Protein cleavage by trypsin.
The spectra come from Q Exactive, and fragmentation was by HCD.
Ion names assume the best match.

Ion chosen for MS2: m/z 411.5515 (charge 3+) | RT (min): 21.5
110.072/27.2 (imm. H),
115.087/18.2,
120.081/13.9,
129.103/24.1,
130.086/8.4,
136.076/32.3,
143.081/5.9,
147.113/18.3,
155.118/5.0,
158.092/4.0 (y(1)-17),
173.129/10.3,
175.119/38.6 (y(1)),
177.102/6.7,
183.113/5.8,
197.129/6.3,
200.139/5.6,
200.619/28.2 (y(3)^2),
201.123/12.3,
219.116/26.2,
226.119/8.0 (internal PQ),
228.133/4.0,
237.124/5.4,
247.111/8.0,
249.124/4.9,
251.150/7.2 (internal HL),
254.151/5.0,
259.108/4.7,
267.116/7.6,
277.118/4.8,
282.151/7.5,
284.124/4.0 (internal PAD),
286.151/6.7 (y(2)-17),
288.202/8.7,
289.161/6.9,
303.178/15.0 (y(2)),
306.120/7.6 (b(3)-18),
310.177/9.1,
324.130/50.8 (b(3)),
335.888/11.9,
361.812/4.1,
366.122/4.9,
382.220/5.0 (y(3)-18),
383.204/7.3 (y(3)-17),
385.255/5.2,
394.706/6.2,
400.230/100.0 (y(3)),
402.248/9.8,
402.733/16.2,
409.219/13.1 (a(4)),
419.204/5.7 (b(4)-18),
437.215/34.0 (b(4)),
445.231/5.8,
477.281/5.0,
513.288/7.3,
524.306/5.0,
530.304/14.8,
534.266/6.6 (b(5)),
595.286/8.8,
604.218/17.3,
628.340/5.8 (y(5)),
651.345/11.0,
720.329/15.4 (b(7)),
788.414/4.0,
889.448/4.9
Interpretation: ADHLPADLPQR
Certainty: 0.99
Competing matches: none
Elemental formula: C53H85N17O17
Calculated monoisotopic mass: 1231.6309 Da
Error: +1.4 ppm
Explained intensity: 48%
Bonds covered: 8 of 10
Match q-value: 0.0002
Source protein: Uncharacterized protein (BJF96_g7321, A0A2J8DZ32)
Position in protein: 440-450
Species: Verticillium dahliae
Measured neutral mass: 1231.633 Da